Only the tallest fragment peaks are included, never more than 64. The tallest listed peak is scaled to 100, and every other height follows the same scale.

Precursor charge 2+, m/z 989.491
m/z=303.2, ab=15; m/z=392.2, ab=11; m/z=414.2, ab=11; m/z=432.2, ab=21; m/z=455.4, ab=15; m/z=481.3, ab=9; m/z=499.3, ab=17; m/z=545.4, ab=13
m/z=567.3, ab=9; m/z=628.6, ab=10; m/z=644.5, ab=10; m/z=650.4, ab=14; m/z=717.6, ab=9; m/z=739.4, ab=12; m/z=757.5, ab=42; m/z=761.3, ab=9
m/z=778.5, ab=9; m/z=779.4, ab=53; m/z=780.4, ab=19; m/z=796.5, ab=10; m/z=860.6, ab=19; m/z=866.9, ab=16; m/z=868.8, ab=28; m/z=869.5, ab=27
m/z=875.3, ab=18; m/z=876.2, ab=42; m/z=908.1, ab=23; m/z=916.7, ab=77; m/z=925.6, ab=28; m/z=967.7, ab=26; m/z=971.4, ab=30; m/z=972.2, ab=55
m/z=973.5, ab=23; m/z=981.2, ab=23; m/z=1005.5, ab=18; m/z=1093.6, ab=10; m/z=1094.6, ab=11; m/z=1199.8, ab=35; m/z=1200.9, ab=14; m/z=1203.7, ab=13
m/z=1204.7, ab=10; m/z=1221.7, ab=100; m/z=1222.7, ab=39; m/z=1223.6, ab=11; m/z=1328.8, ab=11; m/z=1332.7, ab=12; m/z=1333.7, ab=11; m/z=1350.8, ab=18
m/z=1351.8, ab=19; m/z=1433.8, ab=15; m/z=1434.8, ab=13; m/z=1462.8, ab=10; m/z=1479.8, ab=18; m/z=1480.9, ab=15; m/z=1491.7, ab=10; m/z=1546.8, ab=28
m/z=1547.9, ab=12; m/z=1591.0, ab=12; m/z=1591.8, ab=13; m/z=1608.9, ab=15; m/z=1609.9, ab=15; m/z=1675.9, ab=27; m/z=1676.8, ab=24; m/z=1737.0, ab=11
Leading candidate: IQKEEEPENNTVIEGVK, carrying a sodium ion in place of a proton (+21.982 Da) at an undetermined site
Estimated confidence: high
Peaks accounted for: [(303.2, "y3"), (432.2, "y4"), (545.4, "y5"), (644.5, "y6"), (973.5, "y9"), (1199.8, "y11"), (1350.8, "y12"), (1479.8, "y13"), (1737.0, "y15"), (499.3, "b4"), (779.4, "b6"), (1005.5, "b8"), (1433.8, "b12"), (717.6, "b12++"), (1546.8, "b13"), (1675.9, "b14"), (866.9, "b15++"), (916.7, "b16++"), (414.2, "y4-H2O"), (1332.7, "y12-H2O"), (481.3, "b4-H2O"), (780.4, "b6 isotope"), (1200.9, "y11 isotope"), (1434.8, "b12 isotope"), (1480.9, "y13 isotope"), (1547.9, "b13 isotope"), (1676.8, "b14 isotope")]

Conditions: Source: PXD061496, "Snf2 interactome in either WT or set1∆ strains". The analysed material came from Saccharomyces cerevisiae. Experimental condition: material: Snf2-GFP affinity purification; extract: GFP nanobody pull-down, in-gel trypsin digest. Enzyme used for proteolysis: trypsin. Spectrometer: Orbitrap Fusion. Fragment tolerance: 0.5 m/z.